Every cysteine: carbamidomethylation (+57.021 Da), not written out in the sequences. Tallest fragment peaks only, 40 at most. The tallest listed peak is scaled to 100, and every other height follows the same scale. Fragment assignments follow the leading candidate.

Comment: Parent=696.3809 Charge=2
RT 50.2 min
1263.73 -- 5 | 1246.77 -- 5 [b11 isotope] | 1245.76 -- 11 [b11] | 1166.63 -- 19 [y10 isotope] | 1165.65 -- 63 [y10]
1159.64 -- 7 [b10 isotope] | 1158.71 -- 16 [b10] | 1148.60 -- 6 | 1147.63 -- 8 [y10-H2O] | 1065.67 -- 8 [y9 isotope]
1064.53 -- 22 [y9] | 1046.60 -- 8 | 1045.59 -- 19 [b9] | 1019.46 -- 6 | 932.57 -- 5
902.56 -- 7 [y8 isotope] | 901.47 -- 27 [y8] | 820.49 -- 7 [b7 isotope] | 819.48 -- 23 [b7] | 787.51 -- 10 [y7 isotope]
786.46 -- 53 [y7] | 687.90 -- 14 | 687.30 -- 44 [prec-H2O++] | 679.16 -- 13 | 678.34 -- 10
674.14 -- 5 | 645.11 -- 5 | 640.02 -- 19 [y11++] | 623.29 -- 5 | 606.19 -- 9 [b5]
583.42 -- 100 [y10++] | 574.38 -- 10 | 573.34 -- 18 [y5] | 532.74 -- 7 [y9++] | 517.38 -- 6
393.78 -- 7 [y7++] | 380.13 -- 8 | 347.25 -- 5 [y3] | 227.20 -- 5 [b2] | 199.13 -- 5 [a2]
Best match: LITYDGRPELSK
Confidence: 99%
PTMs: none | Elemental formula: C62H102N16O20 | Precursor mass error: +1.2 ppm | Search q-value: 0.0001 | Source protein: ABC transporter, substrate-binding protein (NWMN_0173, A0A0H3KDN6) | Location: 337-348 | Taxon: Staphylococcus aureus | Order taken from the database: G6-R7, P8-E9

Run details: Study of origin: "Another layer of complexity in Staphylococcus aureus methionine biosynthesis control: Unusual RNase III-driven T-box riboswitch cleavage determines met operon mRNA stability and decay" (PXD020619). Sampled organism(s): Staphylococcus aureus subsp. aureus str. Newman. Sample details: strain: Newman; material: cells; medium: chemically defined medium without methionine; treatment: methionine addition after methionine deprivation; dose: 10 mM methionine; time: 240 min after methionine addition; method: Orbitrap Elite, label-free. Digestion enzyme: trypsin. Fragmented by CID. MS2 resolution: low (0.5 m/z tolerance).